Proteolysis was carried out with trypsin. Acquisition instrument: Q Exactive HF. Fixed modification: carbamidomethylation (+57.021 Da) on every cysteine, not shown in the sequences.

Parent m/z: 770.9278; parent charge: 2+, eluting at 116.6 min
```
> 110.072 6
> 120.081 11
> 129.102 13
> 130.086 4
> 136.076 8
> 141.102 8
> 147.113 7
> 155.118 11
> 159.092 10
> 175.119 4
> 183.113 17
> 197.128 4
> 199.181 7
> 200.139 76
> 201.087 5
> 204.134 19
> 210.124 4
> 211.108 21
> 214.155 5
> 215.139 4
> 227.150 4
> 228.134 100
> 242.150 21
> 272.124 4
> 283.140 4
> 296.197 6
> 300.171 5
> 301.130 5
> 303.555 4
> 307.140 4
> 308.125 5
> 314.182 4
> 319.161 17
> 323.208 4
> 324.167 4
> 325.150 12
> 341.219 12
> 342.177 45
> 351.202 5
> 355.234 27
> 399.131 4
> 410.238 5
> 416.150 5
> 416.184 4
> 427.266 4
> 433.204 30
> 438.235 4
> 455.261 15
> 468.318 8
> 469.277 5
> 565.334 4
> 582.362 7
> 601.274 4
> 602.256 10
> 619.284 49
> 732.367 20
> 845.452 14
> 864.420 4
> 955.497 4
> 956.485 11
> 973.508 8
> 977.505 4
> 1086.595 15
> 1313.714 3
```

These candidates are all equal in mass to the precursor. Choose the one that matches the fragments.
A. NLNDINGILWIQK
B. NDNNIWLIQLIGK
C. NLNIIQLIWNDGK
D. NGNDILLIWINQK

It's C: NLNIIQLIWNDGK. Matched ions (b and y): 4 for A, 2 for B, 13 for C and 1 for D.

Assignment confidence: 99%
Peak assignments:
228.134	b2
200.139	a2
619.284	y5
342.177	b3
433.204	y4
355.234	internal IIQ
211.108	b2-NH3
242.150	internal IQ
732.367	y6
204.134	y2
319.161	y3
1086.595	y9
455.261	b4
845.452	y7
129.102	y1-H2O
341.219	internal LNI
325.150	b3-NH3
956.485	y8-NH3
159.092	W immonium
602.256	y5-NH3
468.318	internal IIQL
973.508	y8
147.113	y1
469.277	internal NIIQ
301.130	internal WN
300.171	internal IW
214.155	internal IQ-CO
955.497	y8-H2O
130.086	y1-NH3
601.274	y5-H2O
427.266	a4
314.182	a3
324.167	b3-H2O
210.124	b2-H2O
438.235	b4-NH3
1313.714	y11